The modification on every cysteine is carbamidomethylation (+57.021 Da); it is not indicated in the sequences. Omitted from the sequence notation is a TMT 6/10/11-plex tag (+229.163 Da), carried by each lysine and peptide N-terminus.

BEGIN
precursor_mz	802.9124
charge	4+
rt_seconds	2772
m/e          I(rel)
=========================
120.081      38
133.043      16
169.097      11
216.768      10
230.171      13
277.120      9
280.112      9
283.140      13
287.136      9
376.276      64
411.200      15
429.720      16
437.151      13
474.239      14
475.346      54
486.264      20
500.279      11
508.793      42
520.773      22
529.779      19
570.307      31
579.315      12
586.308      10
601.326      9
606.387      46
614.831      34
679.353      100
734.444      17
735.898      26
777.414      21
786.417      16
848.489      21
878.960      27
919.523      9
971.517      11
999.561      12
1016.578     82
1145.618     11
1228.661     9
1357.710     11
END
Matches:
#1 AYHEQLSVAEITNACFEPANQMVK - 0.99
Modifications: only the fixed ones | Calculated mass: 3207.6099 Da | Mass error: +3.3 ppm | Intensity explained: 95% | Backbone bonds with an ion: 18 of 23 | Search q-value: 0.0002 | Order not shown by the fragments: A1-H3, E4-Q5, N13-A14, C15-F16
Peak labels:
m/z 120.08: imm. F
m/z 133.04: imm. C(cam)
m/z 169.10: int. PA
m/z 230.17: cleaved tag
m/z 277.12: int. FE
m/z 283.14: int. PAN
m/z 287.14: int. TNA
m/z 376.28: y1
m/z 411.20: int. PANQ
m/z 429.72: b5²⁺
m/z 437.15: int. CFE
m/z 475.35: y2
m/z 486.26: b6²⁺
m/z 500.28: y7-NH3²⁺
m/z 508.79: y7²⁺
m/z 520.77: b7-H2O²⁺
m/z 529.78: b7²⁺
m/z 570.31: b8-H2O²⁺
m/z 579.32: b8²⁺
m/z 601.33: b3
m/z 606.39: y3
m/z 614.83: b9²⁺
m/z 679.35: b10²⁺
m/z 734.44: y4
m/z 735.90: b11²⁺
m/z 777.41: b12-H2O²⁺
m/z 786.42: b12²⁺
m/z 848.49: y5
m/z 878.96: b14²⁺
m/z 919.52: y6
m/z 971.52: b6
m/z 999.56: y7-NH3
m/z 1016.58: y7
m/z 1145.62: y8
m/z 1228.66: b9
m/z 1357.71: b10

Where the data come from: The sample derives from Rattus norvegicus. Protein cleavage by trypsin. The instrument was Q Exactive HF, and the fragmentation method was HCD.